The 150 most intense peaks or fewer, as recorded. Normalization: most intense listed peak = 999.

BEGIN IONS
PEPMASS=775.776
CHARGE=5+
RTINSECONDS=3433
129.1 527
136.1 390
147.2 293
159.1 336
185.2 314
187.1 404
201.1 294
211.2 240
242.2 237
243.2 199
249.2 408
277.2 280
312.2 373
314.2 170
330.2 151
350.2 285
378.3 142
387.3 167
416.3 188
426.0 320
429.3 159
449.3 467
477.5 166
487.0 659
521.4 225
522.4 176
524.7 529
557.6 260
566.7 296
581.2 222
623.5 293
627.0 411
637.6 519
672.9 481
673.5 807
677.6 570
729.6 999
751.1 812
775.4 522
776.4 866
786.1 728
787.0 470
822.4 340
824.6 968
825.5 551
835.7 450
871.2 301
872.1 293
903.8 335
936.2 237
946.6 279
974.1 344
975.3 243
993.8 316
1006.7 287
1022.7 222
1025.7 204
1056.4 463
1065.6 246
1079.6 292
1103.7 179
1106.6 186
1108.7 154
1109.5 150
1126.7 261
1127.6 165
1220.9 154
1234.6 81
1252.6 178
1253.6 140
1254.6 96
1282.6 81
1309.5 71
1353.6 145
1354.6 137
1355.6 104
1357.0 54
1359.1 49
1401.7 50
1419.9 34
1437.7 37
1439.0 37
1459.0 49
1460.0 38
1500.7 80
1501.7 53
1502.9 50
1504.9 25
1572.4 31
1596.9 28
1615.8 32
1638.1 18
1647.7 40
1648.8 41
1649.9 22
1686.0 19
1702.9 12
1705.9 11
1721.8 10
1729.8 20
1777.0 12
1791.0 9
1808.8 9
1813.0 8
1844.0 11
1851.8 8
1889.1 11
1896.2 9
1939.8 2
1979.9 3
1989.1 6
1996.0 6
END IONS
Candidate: IVHFSVGHDGSHALLVAEDGSVFFTGSASKGEDGESTK, 0.99
PTMs: none
Calculated mass: 3873.8446 Da
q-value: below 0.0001
Organism: Mus musculus
Observed mass: 3873.844 Da
Order not fixed by the main ion series: I1-H3, S5-V6, G7-H12, E18-V22, G26-S27, S29-K30, G31-D33, G34-T37
What each peak is:
m/z 129.1: y1-H2O
m/z 147.2: y1
m/z 185.2: a2
m/z 249.2: b4++
m/z 350.2: b3
m/z 521.4: y5
m/z 627.0: y13++
m/z 637.6: b12++
m/z 672.9: b13++
m/z 677.6: y14++
m/z 729.6: b14++
m/z 751.1: y15++
m/z 786.1: b15++
m/z 822.4: y8
m/z 824.6: y16++
m/z 835.7: b16++
m/z 871.2: b17++
m/z 1103.7: y22++
m/z 1108.7: y11
m/z 1234.6: y13-H2O
m/z 1252.6: y13
m/z 1253.6: y13 iso1
m/z 1353.6: y14
m/z 1354.6: y14 iso1
m/z 1419.9: b28++
m/z 1500.7: y15
m/z 1501.7: y15 iso1
m/z 1596.9: y32++
m/z 1647.7: y16
m/z 1648.8: y16 iso1

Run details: Organism: Mus musculus. Conditions of this sample: strain: Swiss; material: brain synaptic membrane fraction; time: postnatal day 15; extract: immunoprecipitation, on-bead tryptic digest. Proteolysis was carried out with trypsin. The spectra come from Orbitrap Fusion Lumos, and fragmentation was by HCD. Fragment tolerance: 0.5 m/z.